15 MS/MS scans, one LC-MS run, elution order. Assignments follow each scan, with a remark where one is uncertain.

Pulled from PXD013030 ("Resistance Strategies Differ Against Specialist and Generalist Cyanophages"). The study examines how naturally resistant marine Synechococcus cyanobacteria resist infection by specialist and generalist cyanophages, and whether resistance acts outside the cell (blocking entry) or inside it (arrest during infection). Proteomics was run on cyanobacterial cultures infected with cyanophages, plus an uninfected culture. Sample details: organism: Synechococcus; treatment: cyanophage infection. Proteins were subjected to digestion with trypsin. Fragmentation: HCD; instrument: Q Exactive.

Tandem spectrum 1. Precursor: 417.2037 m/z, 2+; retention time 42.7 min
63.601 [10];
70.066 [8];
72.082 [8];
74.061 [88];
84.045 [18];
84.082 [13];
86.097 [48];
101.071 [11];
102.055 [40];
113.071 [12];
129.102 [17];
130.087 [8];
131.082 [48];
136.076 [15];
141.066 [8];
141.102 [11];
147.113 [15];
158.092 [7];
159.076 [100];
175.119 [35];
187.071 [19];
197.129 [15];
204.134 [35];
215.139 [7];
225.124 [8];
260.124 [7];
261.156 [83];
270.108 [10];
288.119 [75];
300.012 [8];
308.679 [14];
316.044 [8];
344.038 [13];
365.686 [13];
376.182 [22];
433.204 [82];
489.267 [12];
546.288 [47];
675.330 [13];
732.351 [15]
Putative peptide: TGEIGD[Carbamidomethyl]GK
Assignment confidence: 70%
Also possible: none
Neutral mass: 832.393 Da
Marked peaks: 159.076 is b(2); 74.061 is a(1); 433.204 is y(4); 288.119 is b(3); 86.097 is imm(L/I); 131.082 is a(2); 546.288 is y(5); 102.055 is imm(E); 204.134 is y(2); 376.182 is y(3); 187.071 is int. GE; 84.045 is imm(E-H2O); 129.102 is y(1)-H2O; 147.113 is y(1); 732.351 is y(7); 675.330 is y(6); 84.082 is imm(K-NH3); 270.108 is b(3)-H2O; 141.066 is b(2)-H2O; 130.087 is y(1)-NH3; 260.124 is a(3)

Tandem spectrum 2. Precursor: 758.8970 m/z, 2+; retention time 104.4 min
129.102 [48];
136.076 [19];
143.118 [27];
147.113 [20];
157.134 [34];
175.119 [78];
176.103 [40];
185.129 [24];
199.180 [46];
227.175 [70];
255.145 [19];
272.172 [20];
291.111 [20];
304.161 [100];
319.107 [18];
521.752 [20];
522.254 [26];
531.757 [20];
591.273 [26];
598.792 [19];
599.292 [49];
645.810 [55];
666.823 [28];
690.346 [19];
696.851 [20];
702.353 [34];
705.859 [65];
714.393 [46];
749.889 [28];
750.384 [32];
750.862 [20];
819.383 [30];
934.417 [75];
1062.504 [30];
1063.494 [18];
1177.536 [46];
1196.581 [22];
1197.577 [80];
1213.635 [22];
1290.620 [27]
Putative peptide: not identified
Neutral mass: 1515.779 Da

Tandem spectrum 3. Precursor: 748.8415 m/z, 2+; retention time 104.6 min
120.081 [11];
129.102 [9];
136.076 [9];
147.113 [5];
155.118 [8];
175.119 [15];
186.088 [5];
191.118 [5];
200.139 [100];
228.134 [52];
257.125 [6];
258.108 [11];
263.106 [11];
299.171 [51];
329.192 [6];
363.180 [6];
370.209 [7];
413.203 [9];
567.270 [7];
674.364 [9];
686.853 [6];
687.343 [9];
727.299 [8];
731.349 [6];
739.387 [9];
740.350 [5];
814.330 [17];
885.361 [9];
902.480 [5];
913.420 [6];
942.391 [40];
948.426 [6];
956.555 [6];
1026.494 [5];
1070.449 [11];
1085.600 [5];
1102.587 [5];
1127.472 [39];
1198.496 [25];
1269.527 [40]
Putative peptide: [Carbamidomethyl]-GIAAGQGASC[Carbamidomethyl]GFGMR
Assignment confidence: 70%
Also possible: none
Neutral mass: 1495.668 Da
Marked peaks: 200.139 is a(2); 228.134 is b(2); 299.171 is b(3); 942.391 is y(9); 1127.472 is y(11); 814.330 is y(7); 175.119 is y(1); 1070.449 is y(10); 120.081 is imm(F); 727.299 is y(6); 567.270 is y(5); 370.209 is b(4); 363.180 is y(3); 257.125 is int. AGQ; 186.088 is int. GQ

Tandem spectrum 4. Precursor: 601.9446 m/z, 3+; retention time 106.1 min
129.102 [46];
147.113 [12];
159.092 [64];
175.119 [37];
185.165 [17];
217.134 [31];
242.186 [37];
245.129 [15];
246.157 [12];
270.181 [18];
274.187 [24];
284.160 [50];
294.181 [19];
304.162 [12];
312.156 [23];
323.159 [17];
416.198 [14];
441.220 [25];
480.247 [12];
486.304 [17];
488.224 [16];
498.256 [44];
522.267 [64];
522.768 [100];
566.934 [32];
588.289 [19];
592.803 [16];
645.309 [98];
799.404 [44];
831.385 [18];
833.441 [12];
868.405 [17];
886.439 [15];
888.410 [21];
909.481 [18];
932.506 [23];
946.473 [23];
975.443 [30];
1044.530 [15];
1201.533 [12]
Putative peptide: MQ[Deamidated]VVEAEQGWGFHER
Assignment confidence: 55%
Also possible: MQVVEAEQ[Deamidated]GWGFHER - 20%; MQVVEAEQGWGFHER selected as M+1 - 15%
The extra dalton could be deamidation or an isotope peak.
Neutral mass: 1802.812 Da
Marked peaks for the first candidate: 645.309 is y(5); 159.092 is imm(W); 175.119 is y(1); 441.220 is y(3); 888.410 is y(7); 588.289 is y(4); 831.385 is y(6); 323.159 is y(5)++; 416.198 is y(6)++; 304.162 is y(2)

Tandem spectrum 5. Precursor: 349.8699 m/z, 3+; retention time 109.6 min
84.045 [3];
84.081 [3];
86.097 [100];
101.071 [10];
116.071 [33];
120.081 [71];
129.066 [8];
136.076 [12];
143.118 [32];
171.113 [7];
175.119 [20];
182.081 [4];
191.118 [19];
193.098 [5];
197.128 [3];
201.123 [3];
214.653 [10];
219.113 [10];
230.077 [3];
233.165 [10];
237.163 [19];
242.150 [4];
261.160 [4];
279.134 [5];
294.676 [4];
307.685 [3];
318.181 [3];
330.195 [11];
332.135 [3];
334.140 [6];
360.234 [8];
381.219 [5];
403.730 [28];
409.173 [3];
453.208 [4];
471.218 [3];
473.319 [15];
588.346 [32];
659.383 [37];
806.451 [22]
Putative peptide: AGIFADLK[Carbamidomethyl]R
Assignment confidence: 90%
Also possible: none
Calculated monoisotopic mass: 1046.5873 Da
Precursor error: +0.6 ppm
Neutral mass: 1046.588 Da
Marked peaks: 86.097 is imm(L/I); 120.081 is imm(F); 659.383 is y(5); 588.346 is y(4); 143.118 is int. GI-CO; 403.730 is y(6)++; 806.451 is y(6); 175.119 is y(1); 191.118 is int. FA-CO; 237.163 is y(3)++; 473.319 is y(3); 330.195 is y(5)++; 101.071 is a(2); 233.165 is int. IF-CO; 219.113 is int. FA; 129.066 is b(2); 360.234 is y(2); 171.113 is int. GI; 334.140 is int. FAD; 242.150 is b(3); 294.676 is y(4)++; 261.160 is int. IF; 318.181 is int. GIF

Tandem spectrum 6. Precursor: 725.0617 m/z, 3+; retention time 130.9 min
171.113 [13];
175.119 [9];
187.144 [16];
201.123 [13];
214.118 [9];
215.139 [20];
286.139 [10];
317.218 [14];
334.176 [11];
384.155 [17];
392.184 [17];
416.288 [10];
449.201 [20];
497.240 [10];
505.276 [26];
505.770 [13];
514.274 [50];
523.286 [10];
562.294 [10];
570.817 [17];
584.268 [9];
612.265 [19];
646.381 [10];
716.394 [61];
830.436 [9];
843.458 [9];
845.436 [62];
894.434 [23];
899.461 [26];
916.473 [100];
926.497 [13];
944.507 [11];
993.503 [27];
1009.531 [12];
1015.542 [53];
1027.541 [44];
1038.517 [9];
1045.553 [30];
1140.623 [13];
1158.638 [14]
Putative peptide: ITINK[Carbamidomethyl]DTTTIVAEGNEVAVK
Assignment confidence: 30%
Also possible: ITINKD[Carbamidomethyl]TTTIVAEGNEVAVK - 20%; [Carbamidomethyl]-ITINKDTTTIVAEGNEVAVK - 5%
Positional isomers that this scan does not fully resolve.
Neutral mass: 2172.163 Da
Marked peaks for the first candidate: 916.473 is y(9); 845.436 is y(8); 716.394 is y(7); 1015.542 is y(10); 514.274 is b(9)-H2O++; 1027.541 is b(9)-H2O; 1045.553 is b(9); 215.139 is b(2); 570.817 is b(10)-H2O++; 187.144 is a(2); 317.218 is y(3); 1158.638 is b(10); 926.497 is b(8)-H2O; 1140.623 is b(10)-H2O; 171.113 is int. VA; 944.507 is b(8); 416.288 is y(4); 523.286 is b(9)++; 843.458 is b(7)

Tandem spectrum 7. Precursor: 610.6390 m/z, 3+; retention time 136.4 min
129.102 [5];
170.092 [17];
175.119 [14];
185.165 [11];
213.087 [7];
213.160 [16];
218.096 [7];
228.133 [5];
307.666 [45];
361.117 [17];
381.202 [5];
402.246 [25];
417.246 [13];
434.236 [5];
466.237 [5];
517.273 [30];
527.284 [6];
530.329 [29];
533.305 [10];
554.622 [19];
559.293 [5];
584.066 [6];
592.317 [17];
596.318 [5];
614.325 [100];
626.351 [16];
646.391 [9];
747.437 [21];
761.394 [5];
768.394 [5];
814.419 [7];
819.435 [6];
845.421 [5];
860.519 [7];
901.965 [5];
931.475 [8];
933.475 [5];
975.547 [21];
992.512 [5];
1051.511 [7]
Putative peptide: VLVQGEPDGSSFPN[Deamidated]GGIR
Assignment confidence: 90%
Also possible: none
Calculated monoisotopic mass: 1828.8955 Da
Precursor error: -0.2 ppm
Neutral mass: 1828.895 Da
Marked peaks: 614.325 is y(6); 307.666 is y(6)++; 517.273 is y(5); 402.246 is y(4); 626.351 is b(6); 213.160 is b(2); 175.119 is y(1); 185.165 is a(2); 1051.511 is b(11)-H2O; 213.087 is int. PD; 228.133 is int. VQ; 761.394 is y(7); 381.202 is y(7)++

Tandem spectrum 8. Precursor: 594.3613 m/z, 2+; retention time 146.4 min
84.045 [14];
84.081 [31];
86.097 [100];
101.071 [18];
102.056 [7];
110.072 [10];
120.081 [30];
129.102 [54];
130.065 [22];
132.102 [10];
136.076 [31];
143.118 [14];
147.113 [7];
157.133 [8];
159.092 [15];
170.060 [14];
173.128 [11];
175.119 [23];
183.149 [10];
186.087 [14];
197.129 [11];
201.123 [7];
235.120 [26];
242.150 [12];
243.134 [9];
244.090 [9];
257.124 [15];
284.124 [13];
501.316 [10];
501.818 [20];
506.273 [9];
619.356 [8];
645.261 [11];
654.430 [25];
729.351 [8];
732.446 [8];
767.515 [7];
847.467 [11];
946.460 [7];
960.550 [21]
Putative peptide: KVIDLLAPYR
Assignment confidence: 98%
Also possible: none
Calculated monoisotopic mass: 1186.7074 Da
Precursor error: +0.5 ppm
Neutral mass: 1186.708 Da
Marked peaks: 86.097 is imm(L/I); 136.076 is imm(Y); 84.081 is imm(K-NH3); 175.119 is y(1); 960.550 is y(8); 847.467 is y(7); 506.273 is y(4); 619.356 is y(5); 732.446 is y(6)

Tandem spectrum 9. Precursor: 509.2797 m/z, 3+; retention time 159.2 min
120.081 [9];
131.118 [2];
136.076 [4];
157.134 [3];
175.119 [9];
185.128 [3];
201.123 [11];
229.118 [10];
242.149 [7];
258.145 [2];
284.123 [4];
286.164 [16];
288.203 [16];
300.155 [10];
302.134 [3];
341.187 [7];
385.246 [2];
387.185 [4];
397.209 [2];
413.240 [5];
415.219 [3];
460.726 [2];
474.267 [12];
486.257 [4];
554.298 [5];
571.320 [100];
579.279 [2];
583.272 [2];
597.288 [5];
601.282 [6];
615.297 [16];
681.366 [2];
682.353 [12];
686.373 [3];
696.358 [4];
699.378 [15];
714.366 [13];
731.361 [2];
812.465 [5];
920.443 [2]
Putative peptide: VEGLSD[Methyl]VLQPGEIR
Assignment confidence: 35%
Also possible: VE[Methyl]GLSDVLQPGEIR - 30%
Positional isomers that this scan does not fully resolve.
Neutral mass: 1524.817 Da
Marked peaks for the first candidate: 571.320 is y(5); 286.164 is y(5)++; 288.203 is y(2); 615.297 is b(6); 699.378 is y(6); 714.366 is b(7); 474.267 is y(4); 682.353 is y(6)-NH3; 201.123 is a(2); 229.118 is b(2); 300.155 is int. EGL; 175.119 is y(1); 341.187 is y(6)-H2O++; 242.149 is int. LQ; 597.288 is b(6)-H2O; 812.465 is y(7); 554.298 is y(5)-NH3; 284.123 is int. PGE; 387.185 is int. EGLS; 696.358 is b(7)-H2O; 486.257 is b(5); 686.373 is a(7); 397.209 is int. PGEI; 258.145 is a(3); 681.366 is y(6)-H2O

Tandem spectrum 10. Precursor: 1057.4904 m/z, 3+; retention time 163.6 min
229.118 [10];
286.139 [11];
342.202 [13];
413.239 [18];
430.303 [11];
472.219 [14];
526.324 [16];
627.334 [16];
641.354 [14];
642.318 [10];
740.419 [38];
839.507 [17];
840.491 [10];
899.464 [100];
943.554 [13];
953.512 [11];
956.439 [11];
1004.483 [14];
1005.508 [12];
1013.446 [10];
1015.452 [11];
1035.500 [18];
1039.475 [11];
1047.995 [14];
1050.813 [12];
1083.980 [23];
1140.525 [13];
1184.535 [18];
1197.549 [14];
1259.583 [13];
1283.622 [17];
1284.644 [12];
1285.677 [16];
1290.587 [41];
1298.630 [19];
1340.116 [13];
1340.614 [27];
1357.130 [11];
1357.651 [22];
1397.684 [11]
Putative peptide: TTTWVWNLHANAHDFDSHTSDLEEVSR selected as M+2
Assignment confidence: 90%
Also possible: none
Calculated monoisotopic mass: 3167.4333 Da
Neutral mass: 3169.449 Da (M+2 peak)
Marked peaks: 1290.587 is y(22)++; 1340.614 is b(23)++ 13C; 1083.980 is y(19)++; 1035.500 is y(9); 1197.549 is y(21)++; 472.219 is b(4)-H2O; 1259.583 is y(11); 1340.116 is b(23)++; 1140.525 is y(20)++; 1050.813 is precursor-H2O+++; 286.139 is b(3)-H2O; 1015.452 is y(18)++

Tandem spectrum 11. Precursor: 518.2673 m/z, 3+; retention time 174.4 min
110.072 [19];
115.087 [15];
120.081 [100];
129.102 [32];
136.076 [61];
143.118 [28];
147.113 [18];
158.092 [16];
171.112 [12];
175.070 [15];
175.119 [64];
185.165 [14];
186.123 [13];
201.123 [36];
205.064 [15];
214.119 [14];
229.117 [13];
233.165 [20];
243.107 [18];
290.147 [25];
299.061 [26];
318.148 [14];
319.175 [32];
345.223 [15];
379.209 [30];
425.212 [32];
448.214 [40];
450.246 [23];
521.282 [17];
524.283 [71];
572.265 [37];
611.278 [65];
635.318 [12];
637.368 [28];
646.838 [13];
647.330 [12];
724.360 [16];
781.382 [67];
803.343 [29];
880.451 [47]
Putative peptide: DSGVDVVVGLYEGSR selected as M+1
Assignment confidence: 90%
Also possible: none
Calculated monoisotopic mass: 1550.7577 Da
Neutral mass: 1551.780 Da (M+1 peak)
Marked peaks: 781.382 is y(7); 611.278 is y(5); 175.119 is y(1); 136.076 is imm(Y); 880.451 is y(8); 448.214 is y(4); 319.175 is y(3); 724.360 is y(6); 158.092 is y(1)-NH3; 175.070 is a(2); 646.838 is y(12)++

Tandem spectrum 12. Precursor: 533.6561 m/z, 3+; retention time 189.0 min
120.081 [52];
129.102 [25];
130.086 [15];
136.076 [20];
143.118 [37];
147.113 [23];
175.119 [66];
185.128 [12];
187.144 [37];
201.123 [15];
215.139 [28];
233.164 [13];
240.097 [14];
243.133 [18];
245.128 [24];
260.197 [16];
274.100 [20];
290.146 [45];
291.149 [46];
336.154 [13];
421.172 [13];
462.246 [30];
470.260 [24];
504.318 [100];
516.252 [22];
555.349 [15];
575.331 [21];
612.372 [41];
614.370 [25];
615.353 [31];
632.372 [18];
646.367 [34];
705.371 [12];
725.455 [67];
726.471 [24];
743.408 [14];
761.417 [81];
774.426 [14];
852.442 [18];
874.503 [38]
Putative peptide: [Carbamidomethyl]-LKELALLEQPFIK
Assignment confidence: 45%
Also possible: LK[Carbamidomethyl]ELALLEQPFIK - 10%; LKE[Carbamidomethyl]LALLEQPFIK - 10%
Positional isomers that this scan does not fully resolve.
Neutral mass: 1597.946 Da
Marked peaks for the first candidate: 504.318 is y(4); 761.417 is y(6); 725.455 is b(6); 120.081 is imm(F); 612.372 is b(5); 874.503 is y(7); 143.118 is a(1); 615.353 is y(5)-NH3; 215.139 is int. EL-CO; 129.102 is y(1)-H2O; 245.128 is int. PF; 147.113 is y(1); 632.372 is y(5); 243.133 is int. EL; 260.197 is y(2); 130.086 is y(1)-NH3; 743.408 is y(6)-H2O; 185.128 is int. LA

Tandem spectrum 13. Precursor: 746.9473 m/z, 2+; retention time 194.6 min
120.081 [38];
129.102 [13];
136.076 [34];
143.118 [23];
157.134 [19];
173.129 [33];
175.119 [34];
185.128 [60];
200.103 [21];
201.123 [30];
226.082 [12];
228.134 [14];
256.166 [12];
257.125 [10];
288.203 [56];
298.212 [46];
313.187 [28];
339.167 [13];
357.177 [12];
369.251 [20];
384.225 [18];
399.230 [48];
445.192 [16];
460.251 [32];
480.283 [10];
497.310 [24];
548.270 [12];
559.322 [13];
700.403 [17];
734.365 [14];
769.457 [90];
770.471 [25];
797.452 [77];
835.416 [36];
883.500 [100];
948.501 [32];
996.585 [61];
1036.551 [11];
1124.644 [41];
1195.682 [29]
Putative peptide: not identified
Neutral mass: 1491.880 Da

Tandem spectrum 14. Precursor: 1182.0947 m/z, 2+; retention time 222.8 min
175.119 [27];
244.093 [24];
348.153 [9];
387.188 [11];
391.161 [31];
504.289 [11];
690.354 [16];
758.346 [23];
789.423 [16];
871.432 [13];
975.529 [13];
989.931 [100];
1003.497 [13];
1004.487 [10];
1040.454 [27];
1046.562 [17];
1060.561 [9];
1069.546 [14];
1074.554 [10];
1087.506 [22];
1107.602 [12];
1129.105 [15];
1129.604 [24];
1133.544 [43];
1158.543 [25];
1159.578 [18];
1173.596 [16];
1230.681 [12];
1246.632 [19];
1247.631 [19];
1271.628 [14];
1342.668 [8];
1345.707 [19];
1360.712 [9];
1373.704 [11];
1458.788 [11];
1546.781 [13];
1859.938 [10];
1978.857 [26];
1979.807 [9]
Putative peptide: FEAIDQIDAILPLC[Carbamidomethyl]DGVM[Oxidation]VAR selected as M+1
Assignment confidence: 60%
Also possible: none
Neutral mass: 2362.175 Da (M+1 peak)
Marked peaks: 1133.544 is y(10); 175.119 is y(1); 1247.631 is y(11) 13C; 1246.632 is y(11); 1069.546 is y(10)-CH4SO; 348.153 is b(3); 1342.668 is y(12)-NH3

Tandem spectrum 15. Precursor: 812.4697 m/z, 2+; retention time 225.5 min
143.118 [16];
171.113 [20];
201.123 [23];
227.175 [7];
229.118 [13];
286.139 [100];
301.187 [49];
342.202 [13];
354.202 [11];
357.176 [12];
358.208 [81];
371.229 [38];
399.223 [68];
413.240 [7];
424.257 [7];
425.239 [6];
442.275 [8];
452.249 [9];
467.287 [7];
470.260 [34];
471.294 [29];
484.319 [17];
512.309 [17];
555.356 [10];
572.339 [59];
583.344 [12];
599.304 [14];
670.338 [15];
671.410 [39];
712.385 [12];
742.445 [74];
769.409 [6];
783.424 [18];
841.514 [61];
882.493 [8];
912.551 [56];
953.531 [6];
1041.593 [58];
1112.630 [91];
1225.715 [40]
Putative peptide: none found
Neutral mass: 1622.925 Da